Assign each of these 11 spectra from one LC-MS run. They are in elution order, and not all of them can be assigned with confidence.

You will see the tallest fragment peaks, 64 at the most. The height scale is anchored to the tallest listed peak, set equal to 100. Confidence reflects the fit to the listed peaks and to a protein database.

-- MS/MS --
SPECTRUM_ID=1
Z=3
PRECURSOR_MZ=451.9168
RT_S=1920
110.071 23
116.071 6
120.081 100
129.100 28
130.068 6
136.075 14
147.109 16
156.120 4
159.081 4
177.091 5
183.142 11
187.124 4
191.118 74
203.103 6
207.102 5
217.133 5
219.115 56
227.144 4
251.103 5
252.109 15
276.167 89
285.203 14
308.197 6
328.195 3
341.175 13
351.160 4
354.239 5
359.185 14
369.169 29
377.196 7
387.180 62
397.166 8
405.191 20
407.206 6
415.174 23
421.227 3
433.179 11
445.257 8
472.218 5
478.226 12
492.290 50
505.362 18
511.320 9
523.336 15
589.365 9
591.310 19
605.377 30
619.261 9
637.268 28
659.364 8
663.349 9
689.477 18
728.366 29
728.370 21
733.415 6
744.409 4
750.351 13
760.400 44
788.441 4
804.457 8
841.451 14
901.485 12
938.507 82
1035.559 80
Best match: AFVPPLHISDTR via the M+1 peak
Confidence: confident, 99%
Order not shown by the fragments: A1-F2, S9-D10, T11-R12
Marked peaks:
* 276.17 = y2
* 478.23 = y4
* 591.31 = y5
* 728.37 = y6
* 841.45 = y7
* 421.23 = y7(2+)
* 938.51 = y8
* 1035.56 = y9
* 219.12 = b2
* 191.12 = a2
* 308.20 = internal-PPL
* 445.26 = internal-PPLH
* 663.35 = internal-PLHISD
* 110.07 = H immonium
* 120.08 = F immonium

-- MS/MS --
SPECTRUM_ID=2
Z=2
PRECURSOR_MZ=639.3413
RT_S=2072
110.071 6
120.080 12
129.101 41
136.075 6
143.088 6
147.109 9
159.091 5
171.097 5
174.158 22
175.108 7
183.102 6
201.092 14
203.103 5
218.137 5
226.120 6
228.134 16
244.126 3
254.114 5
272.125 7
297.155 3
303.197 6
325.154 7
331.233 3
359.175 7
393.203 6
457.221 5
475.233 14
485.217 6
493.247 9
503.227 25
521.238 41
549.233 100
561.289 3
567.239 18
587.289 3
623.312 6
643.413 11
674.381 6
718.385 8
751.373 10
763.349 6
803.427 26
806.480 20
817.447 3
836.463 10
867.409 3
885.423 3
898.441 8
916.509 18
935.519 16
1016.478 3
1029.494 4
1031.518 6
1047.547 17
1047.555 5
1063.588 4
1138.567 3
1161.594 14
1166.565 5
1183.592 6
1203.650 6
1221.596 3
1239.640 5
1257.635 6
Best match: INMIEELEKR via the M+3 peak
Confidence: fairly confident, 85%
Order not shown by the fragments: E6-R10
Marked peaks:
* 674.38 = y5
* 803.43 = y6
* 916.51 = y7
* 1047.55 = y8
* 1161.59 = y9
* 228.13 = b2
* 359.18 = b3

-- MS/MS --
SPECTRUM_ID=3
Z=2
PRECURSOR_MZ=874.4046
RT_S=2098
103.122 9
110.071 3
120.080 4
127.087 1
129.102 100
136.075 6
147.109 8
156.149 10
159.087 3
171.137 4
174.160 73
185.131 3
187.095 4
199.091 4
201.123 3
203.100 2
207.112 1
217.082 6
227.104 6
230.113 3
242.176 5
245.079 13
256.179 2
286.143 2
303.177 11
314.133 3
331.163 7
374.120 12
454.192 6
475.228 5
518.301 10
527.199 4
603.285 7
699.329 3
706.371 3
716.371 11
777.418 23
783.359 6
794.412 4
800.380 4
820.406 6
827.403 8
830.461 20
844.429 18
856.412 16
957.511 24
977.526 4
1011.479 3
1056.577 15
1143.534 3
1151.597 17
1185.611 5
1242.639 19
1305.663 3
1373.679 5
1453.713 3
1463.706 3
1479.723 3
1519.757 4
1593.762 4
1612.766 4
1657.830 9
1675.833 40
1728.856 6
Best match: DEEMGEVIQLQGDQR via the M+1 peak
Confidence: confident, 99%
Order not shown by the fragments: D1-E2, G12-D13, Q14-R15
Marked peaks:
* 303.18 = y2
* 475.23 = y4
* 603.29 = y5
* 716.37 = y6
* 844.43 = y7
* 957.51 = y8
* 1056.58 = y9
* 1185.61 = y10
* 1242.64 = y11
* 1373.68 = y12
* 245.08 = b2
* 374.12 = b3
* 699.33 = y6-17
* 827.40 = y7-17
* 217.08 = a2

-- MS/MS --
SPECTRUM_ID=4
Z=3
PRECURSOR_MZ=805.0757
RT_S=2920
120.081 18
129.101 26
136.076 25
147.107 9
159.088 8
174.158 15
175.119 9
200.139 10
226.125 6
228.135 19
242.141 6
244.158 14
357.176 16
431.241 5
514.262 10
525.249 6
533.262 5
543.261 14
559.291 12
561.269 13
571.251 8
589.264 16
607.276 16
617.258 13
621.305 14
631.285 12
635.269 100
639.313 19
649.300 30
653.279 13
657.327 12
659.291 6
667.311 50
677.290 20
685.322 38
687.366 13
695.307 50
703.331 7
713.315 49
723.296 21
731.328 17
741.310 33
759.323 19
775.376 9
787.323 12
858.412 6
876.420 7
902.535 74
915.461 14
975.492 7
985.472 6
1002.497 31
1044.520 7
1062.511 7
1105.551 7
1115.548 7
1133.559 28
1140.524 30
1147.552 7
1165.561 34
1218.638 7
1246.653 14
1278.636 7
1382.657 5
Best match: LREN[Deamidated]NFTVSAIYSDLQQQQR via the M+2 peak
Confidence: fairly confident, 85%
Could also be: LRENN[Deamidated]FTVSAIYSDLQQQQR via the M+2 peak (doubtful, 5%)
Order not shown by the fragments: L1-N4, N5-F6, D14-L15
Marked peaks, taking the likeliest candidate:
* 175.12 = y1
* 431.24 = y3
* 559.29 = y4
* 687.37 = y5
* 915.46 = y7
* 1002.50 = y8
* 1165.56 = y9
* 1278.64 = y10
* 514.26 = b4
* 775.38 = b6
* 876.42 = b7
* 975.49 = b8
* 1062.51 = b9
* 1133.56 = b10
* 1246.65 = b11
* 985.47 = y8-17
* 1147.55 = y9-18
* 858.41 = b7-18
* 1044.52 = b9-18
* 1115.55 = b10-18
* 357.18 = internal-DLQ
* 120.08 = F immonium
* 136.08 = Y immonium

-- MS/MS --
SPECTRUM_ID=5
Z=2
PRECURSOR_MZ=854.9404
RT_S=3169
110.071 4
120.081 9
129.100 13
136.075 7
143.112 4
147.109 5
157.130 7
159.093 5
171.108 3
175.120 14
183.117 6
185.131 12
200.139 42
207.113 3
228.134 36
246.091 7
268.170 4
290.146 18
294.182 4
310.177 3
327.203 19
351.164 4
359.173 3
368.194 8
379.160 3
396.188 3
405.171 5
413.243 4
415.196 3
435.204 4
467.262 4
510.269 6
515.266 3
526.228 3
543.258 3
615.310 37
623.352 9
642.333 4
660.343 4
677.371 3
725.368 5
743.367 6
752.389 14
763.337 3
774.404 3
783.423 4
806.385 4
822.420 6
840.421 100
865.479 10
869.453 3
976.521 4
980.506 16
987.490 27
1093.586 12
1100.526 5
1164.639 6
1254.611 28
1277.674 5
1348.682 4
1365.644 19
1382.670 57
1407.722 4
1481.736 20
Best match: NLVQN[Ammonia-loss]GLFPQPLDDR
Confidence: leaning, 70%
Marked peaks:
* 175.12 = y1
* 290.15 = y2
* 405.17 = y3
* 615.31 = y5
* 743.37 = y6
* 840.42 = y7
* 987.49 = y8
* 1254.61 = y11
* 1382.67 = y12
* 1481.74 = y13
* 228.13 = b2
* 327.20 = b3
* 869.45 = b8
* 1365.64 = y12-17
* 310.18 = b3-17
* 200.14 = a2
* 396.19 = internal-QN[Ammonia-loss]GL
* 415.20 = internal-N[Ammonia-loss]GLF
* 120.08 = F immonium

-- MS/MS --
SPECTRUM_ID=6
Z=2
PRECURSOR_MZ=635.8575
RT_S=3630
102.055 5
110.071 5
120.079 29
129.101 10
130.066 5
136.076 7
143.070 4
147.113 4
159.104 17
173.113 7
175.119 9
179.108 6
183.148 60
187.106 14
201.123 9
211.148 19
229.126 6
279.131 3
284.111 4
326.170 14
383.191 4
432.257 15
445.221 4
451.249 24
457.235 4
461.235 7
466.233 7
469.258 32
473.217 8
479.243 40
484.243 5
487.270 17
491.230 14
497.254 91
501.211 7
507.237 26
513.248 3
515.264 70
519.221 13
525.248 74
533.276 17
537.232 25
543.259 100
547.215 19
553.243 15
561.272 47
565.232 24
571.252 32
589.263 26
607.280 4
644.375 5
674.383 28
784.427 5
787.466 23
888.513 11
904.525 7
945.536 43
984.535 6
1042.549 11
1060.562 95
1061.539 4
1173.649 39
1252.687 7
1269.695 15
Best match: PLDGTILEGVTR
Confidence: confident, 99%
Error: +6.0 ppm
Order not shown by the fragments: L7-E8, G9-T11
Marked peaks:
* 175.12 = y1
* 432.26 = y4
* 674.38 = y6
* 787.47 = y7
* 888.51 = y8
* 945.54 = y9
* 1060.56 = y10
* 1173.65 = y11
* 326.17 = b3
* 383.19 = b4
* 484.24 = b5
* 1042.55 = y10-18
* 466.23 = b5-18
* 183.15 = a2
* 102.06 = E immonium

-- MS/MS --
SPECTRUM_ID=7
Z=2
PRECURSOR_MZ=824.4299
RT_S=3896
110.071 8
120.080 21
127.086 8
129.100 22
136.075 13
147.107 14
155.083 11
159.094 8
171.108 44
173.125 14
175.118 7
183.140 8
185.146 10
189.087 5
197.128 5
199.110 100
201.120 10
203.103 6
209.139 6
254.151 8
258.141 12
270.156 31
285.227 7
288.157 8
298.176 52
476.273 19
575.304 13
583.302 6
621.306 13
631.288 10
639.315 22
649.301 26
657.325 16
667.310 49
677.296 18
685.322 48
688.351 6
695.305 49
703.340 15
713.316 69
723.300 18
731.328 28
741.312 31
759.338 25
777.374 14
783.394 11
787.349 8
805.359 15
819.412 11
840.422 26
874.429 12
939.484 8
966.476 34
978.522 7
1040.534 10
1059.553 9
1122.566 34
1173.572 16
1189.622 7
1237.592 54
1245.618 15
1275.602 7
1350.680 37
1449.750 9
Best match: [Delta:H(2)C(2)]-TAVIDGVFDEVSLEK
Confidence: leaning, 80%
Marked peaks:
* 476.27 = y4
* 819.41 = y7
* 966.48 = y8
* 1122.57 = y10
* 1237.59 = y11
* 1350.68 = y12
* 1449.75 = y13
* 199.11 = b2
* 298.18 = b3
* 583.30 = b6
* 258.14 = y2-18
* 120.08 = F immonium

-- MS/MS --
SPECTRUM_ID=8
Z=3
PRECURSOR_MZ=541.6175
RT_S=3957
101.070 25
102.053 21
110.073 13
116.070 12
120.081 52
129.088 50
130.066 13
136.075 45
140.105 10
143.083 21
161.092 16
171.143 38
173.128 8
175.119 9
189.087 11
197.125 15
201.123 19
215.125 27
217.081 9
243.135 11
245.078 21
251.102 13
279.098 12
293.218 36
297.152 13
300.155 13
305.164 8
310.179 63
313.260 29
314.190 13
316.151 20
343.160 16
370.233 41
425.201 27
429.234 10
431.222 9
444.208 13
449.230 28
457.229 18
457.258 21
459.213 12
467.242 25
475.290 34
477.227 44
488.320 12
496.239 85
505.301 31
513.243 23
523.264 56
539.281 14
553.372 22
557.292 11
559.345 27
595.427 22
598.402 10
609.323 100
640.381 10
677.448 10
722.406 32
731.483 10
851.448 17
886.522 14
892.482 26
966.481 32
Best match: GASVEIVDEIIADYK via the M+1 peak
Confidence: confident, 99%
Order not shown by the fragments: G1-E5, Y14-K15
Marked peaks:
* 310.18 = y2
* 425.20 = y3
* 496.24 = y4
* 609.32 = y5
* 305.16 = y5(2+)
* 722.41 = y6
* 851.45 = y7
* 966.48 = y8
* 444.21 = b5
* 557.29 = b6
* 297.15 = b4-18
* 539.28 = b6-18
* 101.07 = a2
* 300.16 = internal-IAD
* 316.15 = internal-SVE
* 429.23 = internal-SVEI
* 457.23 = internal-EIVD
* 102.05 = E immonium
* 136.08 = Y immonium

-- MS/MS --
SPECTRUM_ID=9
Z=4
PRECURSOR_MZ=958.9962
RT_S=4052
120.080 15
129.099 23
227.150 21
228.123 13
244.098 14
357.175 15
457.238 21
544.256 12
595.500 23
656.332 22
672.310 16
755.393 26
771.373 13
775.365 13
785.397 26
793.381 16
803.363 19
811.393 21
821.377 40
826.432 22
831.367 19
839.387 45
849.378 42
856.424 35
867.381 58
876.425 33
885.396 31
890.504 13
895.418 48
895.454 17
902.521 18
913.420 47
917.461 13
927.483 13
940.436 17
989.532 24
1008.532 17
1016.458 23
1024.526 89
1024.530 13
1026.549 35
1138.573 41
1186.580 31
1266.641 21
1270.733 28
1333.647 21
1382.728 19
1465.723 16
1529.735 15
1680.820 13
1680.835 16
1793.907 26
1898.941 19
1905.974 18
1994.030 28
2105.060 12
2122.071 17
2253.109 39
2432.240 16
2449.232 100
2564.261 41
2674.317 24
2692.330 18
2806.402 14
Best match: VSKDPEVASILQDPVMQSILSQAQQNPAALQEHMK via the M+2 peak
Confidence: confident, 99%
Order not shown by the fragments: V1-E6, P14-V15, S18-I19, S21-Q22, A23-Q24, E32-K35
Marked peaks:
* 544.26 = y4
* 672.31 = y5
* 785.40 = y6
* 856.42 = y7
* 927.48 = y8
* 1024.53 = y9
* 1138.57 = y10
* 1266.64 = y11
* 1465.72 = y13
* 1680.82 = y15
* 1793.91 = y16
* 1994.03 = y18
* 2122.07 = y19
* 2253.11 = y20
* 2449.23 = y22
* 2564.26 = y23
* 2692.33 = y24
* 656.33 = b6
* 755.39 = b7
* 826.43 = b8
* 457.24 = b9(2+)
* 1026.55 = b10
* 1382.73 = b13
* 2105.06 = y19-17
* 2432.24 = y22-17
* 2674.32 = y24-18
* 895.45 = b9-18
* 1008.53 = b10-18
* 357.18 = internal-LQD

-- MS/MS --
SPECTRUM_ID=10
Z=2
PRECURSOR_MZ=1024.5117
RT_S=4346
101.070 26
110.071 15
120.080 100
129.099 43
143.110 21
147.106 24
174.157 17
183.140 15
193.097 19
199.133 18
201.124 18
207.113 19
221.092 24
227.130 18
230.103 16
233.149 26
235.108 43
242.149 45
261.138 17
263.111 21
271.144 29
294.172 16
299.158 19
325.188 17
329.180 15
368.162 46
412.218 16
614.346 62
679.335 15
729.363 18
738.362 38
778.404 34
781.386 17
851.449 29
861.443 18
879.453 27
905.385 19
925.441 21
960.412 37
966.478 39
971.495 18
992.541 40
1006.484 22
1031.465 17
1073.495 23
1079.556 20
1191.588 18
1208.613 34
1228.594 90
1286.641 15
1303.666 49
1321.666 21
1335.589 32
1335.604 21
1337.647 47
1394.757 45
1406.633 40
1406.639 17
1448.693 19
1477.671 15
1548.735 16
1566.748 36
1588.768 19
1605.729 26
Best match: GYFITQEEIDLSLEDFK via the M+1 peak
Confidence: fairly confident, 90%
Order not shown by the fragments: G1-Y2, T5-Q6, S12-K17
Marked peaks:
* 738.36 = y6
* 851.45 = y7
* 966.48 = y8
* 1079.56 = y9
* 1208.61 = y10
* 1337.65 = y11
* 1566.75 = y13
* 221.09 = b2
* 368.16 = b3
* 1191.59 = y10-17
* 1448.69 = y12-17
* 1548.74 = y13-18
* 193.10 = a2
* 101.07 = Q immonium
* 120.08 = F immonium

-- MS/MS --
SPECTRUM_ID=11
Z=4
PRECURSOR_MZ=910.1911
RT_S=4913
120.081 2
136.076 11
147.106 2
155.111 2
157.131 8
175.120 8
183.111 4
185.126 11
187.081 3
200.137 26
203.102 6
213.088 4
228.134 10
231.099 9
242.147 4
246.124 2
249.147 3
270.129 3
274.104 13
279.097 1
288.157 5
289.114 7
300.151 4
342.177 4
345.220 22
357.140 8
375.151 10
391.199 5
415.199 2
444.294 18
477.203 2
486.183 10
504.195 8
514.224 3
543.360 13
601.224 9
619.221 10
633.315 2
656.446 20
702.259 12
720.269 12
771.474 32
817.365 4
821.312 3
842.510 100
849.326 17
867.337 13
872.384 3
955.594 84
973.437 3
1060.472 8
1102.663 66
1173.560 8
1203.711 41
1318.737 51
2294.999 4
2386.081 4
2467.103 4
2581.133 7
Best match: AAN[Deamidated]DSFAANWGVMVSHRSGETEDTFIADLVVGLR via the M+1 peak
Confidence: tentative, 40%
Could also be: AANDSFAAN[Deamidated]WGVMVSHRSGETEDTFIADLVVGLR via the M+1 peak (tentative, 40%); AANDSFAANWGVMVSHRSGETEDTFIADLVVGLR via the M+2 peak (doubtful, 10%)
The 1 Da shift has two readings: isotope or deamidation.
Marked peaks, taking the likeliest candidate:
* 175.12 = y1
* 444.29 = y4
* 543.36 = y5
* 656.45 = y6
* 771.47 = y7
* 842.51 = y8
* 955.59 = y9
* 1102.66 = y10
* 1203.71 = y11
* 1318.74 = y12
* 203.10 = internal-ET-28
* 213.09 = internal-ET-18
* 231.10 = internal-ET
* 274.10 = internal-SGE
* 375.15 = internal-SGET
* 120.08 = F immonium

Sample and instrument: The digest was prepared with trypsin.